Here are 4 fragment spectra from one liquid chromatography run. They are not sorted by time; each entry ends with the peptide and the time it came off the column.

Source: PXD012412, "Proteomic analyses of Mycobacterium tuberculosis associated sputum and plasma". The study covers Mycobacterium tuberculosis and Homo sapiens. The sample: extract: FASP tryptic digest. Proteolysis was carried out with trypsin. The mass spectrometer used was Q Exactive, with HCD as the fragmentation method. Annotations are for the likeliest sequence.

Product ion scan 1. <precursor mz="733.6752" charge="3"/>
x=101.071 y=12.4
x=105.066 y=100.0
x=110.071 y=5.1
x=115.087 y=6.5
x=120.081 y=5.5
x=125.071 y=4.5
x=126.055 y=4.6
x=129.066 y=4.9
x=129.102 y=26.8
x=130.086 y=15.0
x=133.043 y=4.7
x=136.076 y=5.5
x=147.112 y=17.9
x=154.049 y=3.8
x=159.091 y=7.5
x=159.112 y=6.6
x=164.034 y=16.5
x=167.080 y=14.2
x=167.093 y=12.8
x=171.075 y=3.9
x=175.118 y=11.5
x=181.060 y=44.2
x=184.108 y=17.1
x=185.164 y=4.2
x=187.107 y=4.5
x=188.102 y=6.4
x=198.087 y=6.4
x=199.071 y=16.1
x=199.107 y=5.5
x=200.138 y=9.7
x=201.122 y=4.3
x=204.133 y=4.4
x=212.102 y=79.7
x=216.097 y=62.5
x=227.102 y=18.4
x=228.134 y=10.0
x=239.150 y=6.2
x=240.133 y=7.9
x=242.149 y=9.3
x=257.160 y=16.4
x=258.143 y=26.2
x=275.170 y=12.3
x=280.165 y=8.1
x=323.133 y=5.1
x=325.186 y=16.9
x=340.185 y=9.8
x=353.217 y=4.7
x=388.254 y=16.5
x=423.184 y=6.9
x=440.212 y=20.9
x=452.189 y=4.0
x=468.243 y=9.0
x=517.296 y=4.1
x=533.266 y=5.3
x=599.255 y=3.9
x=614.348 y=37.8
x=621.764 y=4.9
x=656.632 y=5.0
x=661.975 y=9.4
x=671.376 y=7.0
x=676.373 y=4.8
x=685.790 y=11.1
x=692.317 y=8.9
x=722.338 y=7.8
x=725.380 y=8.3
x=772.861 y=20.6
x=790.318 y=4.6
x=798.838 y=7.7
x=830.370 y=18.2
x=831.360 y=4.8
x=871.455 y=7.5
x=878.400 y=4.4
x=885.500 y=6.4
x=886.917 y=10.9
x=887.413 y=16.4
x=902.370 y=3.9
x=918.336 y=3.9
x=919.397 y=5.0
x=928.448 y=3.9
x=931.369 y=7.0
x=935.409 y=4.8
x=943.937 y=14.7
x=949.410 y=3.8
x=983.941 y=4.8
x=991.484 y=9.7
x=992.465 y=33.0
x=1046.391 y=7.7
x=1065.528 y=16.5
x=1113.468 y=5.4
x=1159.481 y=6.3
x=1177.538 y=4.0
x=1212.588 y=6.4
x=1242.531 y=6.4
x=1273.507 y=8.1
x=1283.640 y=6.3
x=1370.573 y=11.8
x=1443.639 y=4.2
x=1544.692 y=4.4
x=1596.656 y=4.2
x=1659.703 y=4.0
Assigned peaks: 147.112 (y1), 275.170 (y2), 388.254 (y3), 517.296 (y4), 614.348 (y5), 871.455 (y7), 1065.528 (y8), 533.266 (y8(2+)), 1212.588 (y9), 1283.640 (y10), 722.338 (y11(2+)), 1544.692 (y12), 772.861 (y12(2+)), 830.370 (y13(2+)), 886.917 (y14(2+)), 943.937 (y15(2+)), 992.465 (y16(2+)), 661.975 (y16(3+)), 216.097 (b2), 129.102 (y1-18), 130.086 (y1-17), 257.160 (y2-18), 258.143 (y2-17), 725.380 (y6-17), 878.400 (y14-17(2+)), 935.409 (y15-17(2+)), 983.941 (y16-17(2+)), 198.087 (b2-18), 199.071 (b2-17), 188.102 (a2), 325.186 (internal PNL), 340.185 (internal PEL), 440.212 (internal PNLD), 452.189 (internal H(cam)EQ), 468.243 (internal QPEL), 599.255 (internal FH(cam)EQ), 101.071 (imm(Q)), 110.071 (imm(H)), 120.081 (imm(F)), 133.043 (imm(C(cam))), 887.413 (y14(2+) isotope)
Suggested sequence: SQPNLDTC(cam)AFH(cam)EQPELQK (fairly confident, 90%)
Elution time: 37.6 minutes

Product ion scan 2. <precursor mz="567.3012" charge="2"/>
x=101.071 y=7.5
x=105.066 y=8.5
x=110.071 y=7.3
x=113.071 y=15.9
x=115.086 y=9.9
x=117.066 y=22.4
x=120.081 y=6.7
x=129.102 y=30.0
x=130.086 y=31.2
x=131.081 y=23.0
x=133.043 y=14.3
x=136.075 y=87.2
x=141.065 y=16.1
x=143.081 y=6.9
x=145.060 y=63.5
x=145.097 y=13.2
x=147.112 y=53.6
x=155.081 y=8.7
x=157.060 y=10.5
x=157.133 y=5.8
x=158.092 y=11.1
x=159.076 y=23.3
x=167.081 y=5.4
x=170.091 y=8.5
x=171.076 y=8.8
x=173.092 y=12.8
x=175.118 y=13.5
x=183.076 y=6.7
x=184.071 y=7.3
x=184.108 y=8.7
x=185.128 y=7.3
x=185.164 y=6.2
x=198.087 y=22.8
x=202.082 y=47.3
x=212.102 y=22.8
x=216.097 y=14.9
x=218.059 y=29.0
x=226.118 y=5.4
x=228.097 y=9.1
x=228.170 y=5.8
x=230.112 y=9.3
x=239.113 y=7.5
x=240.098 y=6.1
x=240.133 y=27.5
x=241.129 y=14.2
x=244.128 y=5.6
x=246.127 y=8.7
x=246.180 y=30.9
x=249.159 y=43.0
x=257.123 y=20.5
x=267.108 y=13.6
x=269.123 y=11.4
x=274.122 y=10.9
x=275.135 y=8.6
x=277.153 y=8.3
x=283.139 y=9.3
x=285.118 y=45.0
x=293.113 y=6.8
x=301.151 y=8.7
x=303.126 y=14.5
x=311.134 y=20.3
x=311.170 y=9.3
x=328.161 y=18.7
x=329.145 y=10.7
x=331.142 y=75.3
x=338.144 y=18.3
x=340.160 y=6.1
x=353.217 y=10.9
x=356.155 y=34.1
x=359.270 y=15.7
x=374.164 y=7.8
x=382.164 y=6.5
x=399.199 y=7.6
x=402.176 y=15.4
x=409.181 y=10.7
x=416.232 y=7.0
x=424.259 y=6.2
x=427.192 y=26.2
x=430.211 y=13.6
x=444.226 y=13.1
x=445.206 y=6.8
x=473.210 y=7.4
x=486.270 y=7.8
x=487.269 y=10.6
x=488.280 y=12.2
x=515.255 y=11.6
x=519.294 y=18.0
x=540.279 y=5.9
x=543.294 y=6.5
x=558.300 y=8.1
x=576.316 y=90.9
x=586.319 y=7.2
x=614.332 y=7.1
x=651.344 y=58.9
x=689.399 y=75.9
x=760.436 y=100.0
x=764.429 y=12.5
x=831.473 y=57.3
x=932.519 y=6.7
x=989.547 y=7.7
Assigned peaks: 147.112 (y1), 246.180 (y2), 519.294 (y4), 576.316 (y5), 689.399 (y6), 760.436 (y7), 831.473 (y8), 932.519 (y9), 989.547 (y10), 145.060 (b2), 202.082 (b3), 303.126 (b4), 374.164 (b5), 445.206 (b6), 129.102 (y1-18), 130.086 (y1-17), 228.170 (y2-18), 486.270 (y10-18(2+)), 184.071 (b3-18), 285.118 (b4-18), 356.155 (b5-18), 427.192 (b6-18), 540.279 (b7-18), 117.066 (a2), 275.135 (a4), 558.300 (precursor-18(2+)), 115.086 (internal AA-28), 131.081 (internal GT-28), 141.065 (internal GT-18), 143.081 (internal AA), 145.097 (internal TA-28), 155.081 (internal TA-18), 157.133 (internal AL-28), 159.076 (internal GT), 173.092 (internal TA), 185.128 (internal AL), 198.087 (internal GGT-18), 212.102 (internal GTA-18), 216.097 (internal GGT), 218.059 (internal GC(cam)), 226.118 (internal TAA-18), 230.112 (internal GTA), 244.128 (internal TAA), 246.127 (internal C(cam)L-28), 274.122 (internal C(cam)L), 301.151 (internal GTAA), 331.142 (internal LGC(cam)), 402.176 (internal ALGC(cam)), 430.211 (internal GC(cam)LV), 444.226 (internal LGC(cam)L), 133.043 (imm(C(cam)))
Suggested sequence: SGGTAALGC(cam)LVK (confident, 99%)
Elution time: 35.2 minutes

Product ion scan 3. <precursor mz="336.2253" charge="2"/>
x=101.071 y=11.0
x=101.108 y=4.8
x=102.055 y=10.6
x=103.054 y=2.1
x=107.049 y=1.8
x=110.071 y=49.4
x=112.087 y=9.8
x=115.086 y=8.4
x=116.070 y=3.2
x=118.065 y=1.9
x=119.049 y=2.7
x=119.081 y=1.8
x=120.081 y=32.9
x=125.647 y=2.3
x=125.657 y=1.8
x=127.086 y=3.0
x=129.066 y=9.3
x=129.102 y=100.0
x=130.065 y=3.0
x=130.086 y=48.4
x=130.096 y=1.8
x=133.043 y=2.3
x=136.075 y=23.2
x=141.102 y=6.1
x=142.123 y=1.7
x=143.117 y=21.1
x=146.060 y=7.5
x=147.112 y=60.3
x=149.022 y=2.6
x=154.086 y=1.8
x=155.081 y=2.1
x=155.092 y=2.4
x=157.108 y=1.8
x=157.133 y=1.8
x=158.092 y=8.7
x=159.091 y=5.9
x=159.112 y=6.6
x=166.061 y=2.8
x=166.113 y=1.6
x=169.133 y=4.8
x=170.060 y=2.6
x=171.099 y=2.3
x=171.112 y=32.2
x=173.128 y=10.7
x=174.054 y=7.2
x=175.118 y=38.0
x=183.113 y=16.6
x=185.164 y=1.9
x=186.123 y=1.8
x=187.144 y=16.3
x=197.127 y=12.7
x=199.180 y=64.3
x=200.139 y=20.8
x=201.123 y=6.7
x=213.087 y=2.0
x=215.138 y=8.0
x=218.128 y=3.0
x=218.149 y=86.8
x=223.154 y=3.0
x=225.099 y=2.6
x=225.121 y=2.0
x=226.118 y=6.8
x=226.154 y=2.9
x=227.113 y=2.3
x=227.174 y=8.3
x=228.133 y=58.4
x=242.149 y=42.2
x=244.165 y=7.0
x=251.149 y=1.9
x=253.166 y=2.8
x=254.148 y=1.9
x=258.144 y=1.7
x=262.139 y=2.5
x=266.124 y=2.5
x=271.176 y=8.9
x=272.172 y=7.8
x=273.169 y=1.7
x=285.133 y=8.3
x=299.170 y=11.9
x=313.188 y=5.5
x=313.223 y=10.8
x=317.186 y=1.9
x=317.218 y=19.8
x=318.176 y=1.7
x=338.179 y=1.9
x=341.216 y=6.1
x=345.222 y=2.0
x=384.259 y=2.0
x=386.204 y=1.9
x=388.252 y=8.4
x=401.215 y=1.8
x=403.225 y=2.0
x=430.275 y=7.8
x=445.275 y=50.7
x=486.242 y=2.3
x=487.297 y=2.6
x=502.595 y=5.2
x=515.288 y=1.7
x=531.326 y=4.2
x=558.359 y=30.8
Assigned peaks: 147.112 (y1), 218.149 (y2), 317.218 (y3), 388.252 (y4), 445.275 (y5), 558.359 (y6), 227.174 (b2), 129.102 (y1-18), 130.086 (y1-17), 200.139 (y2-18), 201.123 (y2-17), 199.180 (a2), 228.133 (internal GAV), 242.149 (internal LGA), 299.170 (internal GAVA), 341.216 (internal LGAV), 101.108 (imm(K))
Suggested sequence: ILGAVAK (confident, 98%)
Elution time: 21.3 minutes

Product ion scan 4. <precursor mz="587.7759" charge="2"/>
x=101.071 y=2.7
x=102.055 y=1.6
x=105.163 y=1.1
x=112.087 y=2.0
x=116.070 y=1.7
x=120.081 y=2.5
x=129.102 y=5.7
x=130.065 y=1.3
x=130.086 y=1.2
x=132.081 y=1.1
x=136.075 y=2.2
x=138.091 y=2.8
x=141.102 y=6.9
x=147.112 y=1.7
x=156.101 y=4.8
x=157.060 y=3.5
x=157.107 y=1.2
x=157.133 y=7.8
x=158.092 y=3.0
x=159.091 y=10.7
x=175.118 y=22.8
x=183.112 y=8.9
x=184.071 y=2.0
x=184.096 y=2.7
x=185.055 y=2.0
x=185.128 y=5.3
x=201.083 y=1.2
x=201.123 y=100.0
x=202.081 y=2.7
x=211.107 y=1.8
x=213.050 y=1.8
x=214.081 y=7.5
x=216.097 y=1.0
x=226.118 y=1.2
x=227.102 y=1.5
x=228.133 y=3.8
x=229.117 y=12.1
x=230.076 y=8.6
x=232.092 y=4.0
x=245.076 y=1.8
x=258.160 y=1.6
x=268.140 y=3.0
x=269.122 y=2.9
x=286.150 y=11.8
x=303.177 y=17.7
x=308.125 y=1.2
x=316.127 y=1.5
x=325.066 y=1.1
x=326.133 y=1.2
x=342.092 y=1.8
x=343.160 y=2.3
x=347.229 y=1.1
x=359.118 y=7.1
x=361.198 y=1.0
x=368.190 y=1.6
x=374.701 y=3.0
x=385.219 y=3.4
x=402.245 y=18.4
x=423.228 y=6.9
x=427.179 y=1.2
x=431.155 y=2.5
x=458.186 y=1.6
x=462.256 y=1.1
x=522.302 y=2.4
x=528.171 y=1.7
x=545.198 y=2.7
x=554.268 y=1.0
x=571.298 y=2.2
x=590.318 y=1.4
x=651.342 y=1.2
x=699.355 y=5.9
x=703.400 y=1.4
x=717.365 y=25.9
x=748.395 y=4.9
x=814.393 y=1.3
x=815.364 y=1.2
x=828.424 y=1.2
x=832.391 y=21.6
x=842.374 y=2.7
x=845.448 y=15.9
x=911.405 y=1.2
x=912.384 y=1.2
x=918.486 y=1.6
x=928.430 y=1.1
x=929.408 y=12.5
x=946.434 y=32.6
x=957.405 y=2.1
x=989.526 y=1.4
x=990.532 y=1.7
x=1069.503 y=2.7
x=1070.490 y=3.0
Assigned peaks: 175.118 (y1), 303.177 (y2), 402.245 (y3), 717.365 (y5), 832.391 (y6), 946.434 (y7), 229.117 (b2), 343.160 (b3), 458.186 (b4), 157.107 (y1-18), 158.092 (y1-17), 286.150 (y2-17), 385.219 (y3-17), 571.298 (y4-17), 699.355 (y5-18), 815.364 (y6-17), 928.430 (y7-18), 929.408 (y7-17), 211.107 (b2-18), 326.133 (b3-17), 201.123 (a2), 202.081 (internal ND-28), 228.133 (internal LN), 230.076 (internal ND), 245.076 (internal DE), 316.127 (internal EW), 359.118 (internal NDE), 431.155 (internal DEW), 545.198 (internal NDEW), 101.071 (imm(Q)), 102.055 (imm(E)), 112.087 (imm(R-17)), 159.091 (imm(W))
Suggested sequence: DLNDEWVQR (confident, 99%)
Elution time: 38.6 minutes